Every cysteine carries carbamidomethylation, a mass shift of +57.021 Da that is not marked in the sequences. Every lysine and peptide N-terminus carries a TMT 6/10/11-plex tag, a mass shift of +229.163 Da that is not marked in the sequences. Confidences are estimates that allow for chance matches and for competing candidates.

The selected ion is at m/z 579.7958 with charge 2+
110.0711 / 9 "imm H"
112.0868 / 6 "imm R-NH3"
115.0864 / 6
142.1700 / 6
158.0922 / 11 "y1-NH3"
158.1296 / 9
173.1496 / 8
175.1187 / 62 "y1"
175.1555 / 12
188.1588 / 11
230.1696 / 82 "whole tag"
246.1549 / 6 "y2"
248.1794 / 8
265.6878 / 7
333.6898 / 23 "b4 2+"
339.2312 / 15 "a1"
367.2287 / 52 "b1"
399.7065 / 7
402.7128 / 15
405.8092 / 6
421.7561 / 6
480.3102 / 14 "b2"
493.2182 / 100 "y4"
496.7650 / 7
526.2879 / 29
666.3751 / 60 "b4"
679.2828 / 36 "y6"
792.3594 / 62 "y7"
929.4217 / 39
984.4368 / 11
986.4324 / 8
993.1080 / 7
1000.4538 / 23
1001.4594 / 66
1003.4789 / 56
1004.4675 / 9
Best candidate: HLADCSAR (high, 98%)
Mods: only the fixed ones; Molecular formula: C44[13C]4H80N15[15N]O15S; Error: -3.8 ppm; Intensity explained: 60%; Backbone bonds with an ion: 5 of 7; Residues the ladder does not order: A3-D4, C5-S6

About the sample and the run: Origin (species): Qipengyuania flava. Digestion enzyme: trypsin. MS/MS on Q Exactive Plus, fragmentation by HCD.